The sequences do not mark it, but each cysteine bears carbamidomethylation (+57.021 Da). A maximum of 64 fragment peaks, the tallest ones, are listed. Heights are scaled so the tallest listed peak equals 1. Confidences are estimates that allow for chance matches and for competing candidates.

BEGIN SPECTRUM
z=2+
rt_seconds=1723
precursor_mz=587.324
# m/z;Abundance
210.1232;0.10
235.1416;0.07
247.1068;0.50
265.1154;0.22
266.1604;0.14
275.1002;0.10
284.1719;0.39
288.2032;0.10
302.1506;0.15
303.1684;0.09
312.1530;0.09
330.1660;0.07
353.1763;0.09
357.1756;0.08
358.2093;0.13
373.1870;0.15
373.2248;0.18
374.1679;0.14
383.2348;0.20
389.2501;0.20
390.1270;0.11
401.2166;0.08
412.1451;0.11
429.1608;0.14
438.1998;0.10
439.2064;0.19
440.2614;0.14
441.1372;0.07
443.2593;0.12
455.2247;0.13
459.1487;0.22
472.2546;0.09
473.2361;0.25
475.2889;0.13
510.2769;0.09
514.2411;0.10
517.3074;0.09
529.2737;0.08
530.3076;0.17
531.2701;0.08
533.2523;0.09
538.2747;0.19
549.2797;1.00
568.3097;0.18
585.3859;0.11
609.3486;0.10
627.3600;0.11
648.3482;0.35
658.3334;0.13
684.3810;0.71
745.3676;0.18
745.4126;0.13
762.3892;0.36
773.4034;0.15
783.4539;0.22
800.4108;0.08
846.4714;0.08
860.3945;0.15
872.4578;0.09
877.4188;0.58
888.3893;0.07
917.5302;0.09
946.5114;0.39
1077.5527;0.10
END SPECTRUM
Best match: QVYVGPFVHK (prob. 0.99)
Intensity explained: 32%
Bonds covered: 7 of 9
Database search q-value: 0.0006
Observed mass: 1172.633 Da
Order not shown by the fragments: Q1-V2, H9-K10
What each peak is: 210.1232 b2-H2O, 266.1604 y2-H2O, 284.1719 y2, 302.1506 int GPF, 373.1870 b3-H2O, 374.1679 b3-NH3, 383.2348 y3, 401.2166 int VGPF, 472.2546 b4-H2O, 473.2361 b4-NH3, 529.2737 b5-H2O, 530.3076 y4, 627.3600 y5, 684.3810 y6, 773.4034 b7-H2O, 783.4539 y7, 872.4578 b8-H2O, 946.5114 y8

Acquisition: The sample was prepared from Arabidopsis thaliana. Recorded for this sample: extract: IgG bead affinity purification, in-gel tryptic digest. Cleavage enzyme: trypsin. Analysis was carried out on maXis.